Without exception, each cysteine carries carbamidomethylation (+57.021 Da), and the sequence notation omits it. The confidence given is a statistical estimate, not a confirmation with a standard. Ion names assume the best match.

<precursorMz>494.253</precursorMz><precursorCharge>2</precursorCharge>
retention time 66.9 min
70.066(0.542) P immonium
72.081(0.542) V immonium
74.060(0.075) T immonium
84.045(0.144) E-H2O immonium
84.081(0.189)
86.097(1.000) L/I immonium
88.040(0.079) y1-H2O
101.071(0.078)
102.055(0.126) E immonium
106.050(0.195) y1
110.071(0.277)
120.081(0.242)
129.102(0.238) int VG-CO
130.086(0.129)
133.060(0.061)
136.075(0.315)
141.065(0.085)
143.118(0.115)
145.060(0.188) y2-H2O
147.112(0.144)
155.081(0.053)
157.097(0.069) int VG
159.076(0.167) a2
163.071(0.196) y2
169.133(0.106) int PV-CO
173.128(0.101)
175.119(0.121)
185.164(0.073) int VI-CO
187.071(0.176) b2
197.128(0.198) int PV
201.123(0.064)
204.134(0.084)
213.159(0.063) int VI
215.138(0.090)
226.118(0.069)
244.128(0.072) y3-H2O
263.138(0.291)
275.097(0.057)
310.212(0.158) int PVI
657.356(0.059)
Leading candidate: GEETPVIVGS
Certainty: long shot
Observed mass: 986.491 Da

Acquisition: The sample was taken from Mus musculus. Recorded for this sample: genotype: wild type. Digest: trypsin. Instrument and fragmentation method: Q Exactive Plus, HCD.